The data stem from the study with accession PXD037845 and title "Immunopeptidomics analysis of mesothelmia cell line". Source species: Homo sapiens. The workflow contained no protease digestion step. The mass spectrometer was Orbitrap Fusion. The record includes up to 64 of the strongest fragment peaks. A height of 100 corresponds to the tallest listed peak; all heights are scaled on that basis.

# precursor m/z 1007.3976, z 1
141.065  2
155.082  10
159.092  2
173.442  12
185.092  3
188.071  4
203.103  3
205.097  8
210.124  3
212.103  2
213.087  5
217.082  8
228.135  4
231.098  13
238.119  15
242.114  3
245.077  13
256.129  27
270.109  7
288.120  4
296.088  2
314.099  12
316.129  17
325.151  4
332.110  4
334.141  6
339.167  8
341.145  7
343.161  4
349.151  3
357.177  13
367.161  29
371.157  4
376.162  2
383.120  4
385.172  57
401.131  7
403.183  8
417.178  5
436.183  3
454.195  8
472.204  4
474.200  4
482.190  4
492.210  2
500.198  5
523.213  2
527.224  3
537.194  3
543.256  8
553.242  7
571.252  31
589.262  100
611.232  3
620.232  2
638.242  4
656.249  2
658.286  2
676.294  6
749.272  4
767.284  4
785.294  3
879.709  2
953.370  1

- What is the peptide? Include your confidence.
  DESSPGTEW (confident, 99%)

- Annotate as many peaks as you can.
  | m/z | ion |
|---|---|
| 205.097 | y1 +W |
| 334.141 | y2 +E |
| 492.210 | y4 +GT |
| 589.262 | y5 +P |
| 676.294 | y6 +S |
| 245.077 | b2 +DE |
| 332.110 | b3 +S |
| 316.129 | y2-H2O |
| 417.178 | y3-H2O |
| 474.200 | y4-H2O |
| 571.252 | y5-H2O |
| 658.286 | y6-H2O |
| 401.131 | b4-H2O |
| 656.249 | b7-H2O |
| 785.294 | b8-H2O |
| 217.082 | a2 |
| 238.119 | PGT-H2O internal |
| 242.114 | SPG internal |
| 256.129 | PGT internal |
| 270.109 | GTE-H2O internal |
| 288.120 | GTE internal |
| 343.161 | SPGT internal |
| 385.172 | PGTE internal |
| 159.092 | imm(W) |